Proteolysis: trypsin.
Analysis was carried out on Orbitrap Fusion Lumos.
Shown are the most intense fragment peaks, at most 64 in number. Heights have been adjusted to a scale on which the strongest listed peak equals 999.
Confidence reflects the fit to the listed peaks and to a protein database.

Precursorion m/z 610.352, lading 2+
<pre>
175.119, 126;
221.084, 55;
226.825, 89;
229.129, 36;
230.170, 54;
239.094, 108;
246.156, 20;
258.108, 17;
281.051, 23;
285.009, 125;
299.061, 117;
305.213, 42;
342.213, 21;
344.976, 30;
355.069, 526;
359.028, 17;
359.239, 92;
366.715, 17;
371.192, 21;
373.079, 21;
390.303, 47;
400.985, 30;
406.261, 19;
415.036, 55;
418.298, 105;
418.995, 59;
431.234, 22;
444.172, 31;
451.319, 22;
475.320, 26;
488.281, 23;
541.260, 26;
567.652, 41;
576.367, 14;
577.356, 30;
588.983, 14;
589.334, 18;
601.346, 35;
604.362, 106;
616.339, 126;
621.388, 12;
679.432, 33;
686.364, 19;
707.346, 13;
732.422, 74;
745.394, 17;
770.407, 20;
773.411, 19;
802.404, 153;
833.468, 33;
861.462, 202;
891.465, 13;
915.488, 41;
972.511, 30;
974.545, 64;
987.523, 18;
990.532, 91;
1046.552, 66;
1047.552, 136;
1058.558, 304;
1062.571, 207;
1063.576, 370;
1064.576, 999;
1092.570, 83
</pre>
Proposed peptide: [+304.2071]-IGEQELAR
Match confidence: secure
Formula: C46[13C]7H91N13[15N]2O17
Theoretical neutral mass: 1218.6893 Da
Backbone bonds with an ion: 7 of 7
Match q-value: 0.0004
Measured neutral mass: 1218.689 Da
Residues the ladder does not order: none
Annotation:
mz,ion
175.119,y1
246.156,y2
359.239,y3
488.281,y4
616.339,y5
802.404,y7
418.298,b1
475.320,b2
604.362,b3
732.422,b4
861.462,b5
974.545,b6
229.129,y2-NH3
342.213,y3-NH3
390.303,a1
576.367,a3
833.468,a5
601.346,parent-H2O 2+
371.192,internal QEL
444.172,internal GEQE
305.213,intact tag